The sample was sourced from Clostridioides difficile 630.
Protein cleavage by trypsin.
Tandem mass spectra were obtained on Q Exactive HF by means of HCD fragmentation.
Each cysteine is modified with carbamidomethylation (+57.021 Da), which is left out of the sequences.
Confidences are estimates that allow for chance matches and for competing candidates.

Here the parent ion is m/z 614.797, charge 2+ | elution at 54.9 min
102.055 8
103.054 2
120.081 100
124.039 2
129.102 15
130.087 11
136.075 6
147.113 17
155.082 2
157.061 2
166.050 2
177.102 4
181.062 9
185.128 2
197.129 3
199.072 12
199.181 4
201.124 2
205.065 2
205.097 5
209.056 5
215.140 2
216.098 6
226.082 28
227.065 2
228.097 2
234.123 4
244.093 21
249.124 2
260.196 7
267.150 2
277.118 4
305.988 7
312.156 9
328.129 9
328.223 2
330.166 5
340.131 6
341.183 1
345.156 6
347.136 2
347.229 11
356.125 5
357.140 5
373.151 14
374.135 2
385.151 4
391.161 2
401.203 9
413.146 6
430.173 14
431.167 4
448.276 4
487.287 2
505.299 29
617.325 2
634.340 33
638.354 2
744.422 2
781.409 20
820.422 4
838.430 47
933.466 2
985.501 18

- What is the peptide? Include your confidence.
  #1 ENFGFEGTSIK [99%]

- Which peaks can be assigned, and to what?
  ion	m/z
a(1)	102.055
immonium F	120.081
y(1)-H2O	129.102
y(1)-NH3	130.087
y(1)	147.113
int(FG-CO)	177.102
int(SI)	201.124
int(FG)	205.097
a(2)	216.098
b(2)-H2O	226.082
b(2)-NH3	227.065
b(2)	244.093
int(FE-CO)	249.124
y(2)	260.196
int(FE)	277.118
y(3)	347.229
b(3)-H2O	373.151
b(3)-NH3	374.135
b(3)	391.161
b(4)-H2O	430.173
y(4)	448.276
y(5)-H2O	487.287
y(5)	505.299
y(6)	634.340
y(7)	781.409
y(8)-H2O	820.422
y(8)	838.430
y(9)	985.501